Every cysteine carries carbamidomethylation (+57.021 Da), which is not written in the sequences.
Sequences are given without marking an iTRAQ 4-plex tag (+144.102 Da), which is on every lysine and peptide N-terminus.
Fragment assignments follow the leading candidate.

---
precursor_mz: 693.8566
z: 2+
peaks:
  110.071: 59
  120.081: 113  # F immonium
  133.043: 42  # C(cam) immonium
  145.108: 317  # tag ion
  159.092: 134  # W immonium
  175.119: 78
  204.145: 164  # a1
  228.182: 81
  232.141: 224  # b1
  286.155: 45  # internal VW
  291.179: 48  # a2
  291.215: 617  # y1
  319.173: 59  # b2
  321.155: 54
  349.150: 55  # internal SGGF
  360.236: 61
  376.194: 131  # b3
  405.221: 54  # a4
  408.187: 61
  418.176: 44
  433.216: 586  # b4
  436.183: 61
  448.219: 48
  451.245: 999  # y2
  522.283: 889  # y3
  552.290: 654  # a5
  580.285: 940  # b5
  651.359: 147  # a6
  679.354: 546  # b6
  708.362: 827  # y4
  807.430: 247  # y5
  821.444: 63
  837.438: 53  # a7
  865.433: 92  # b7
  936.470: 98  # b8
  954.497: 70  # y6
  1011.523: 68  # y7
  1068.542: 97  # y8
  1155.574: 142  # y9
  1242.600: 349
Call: SSGGFVWACK
Est. probability: 0.99
Mods: only the fixed ones
Elemental formula: C57[13C]6H95N15[15N]2O16S
Calculated mass: 1385.7005 Da
Intensity explained: 90%
Taxon: Mus musculus
Observed mass: 1385.699 Da
Order not shown by the fragments: none

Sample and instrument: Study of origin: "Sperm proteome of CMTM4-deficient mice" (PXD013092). The specimen is from Mus musculus. The protease here was trypsin. Measurements were performed with Q Exactive as the instrument.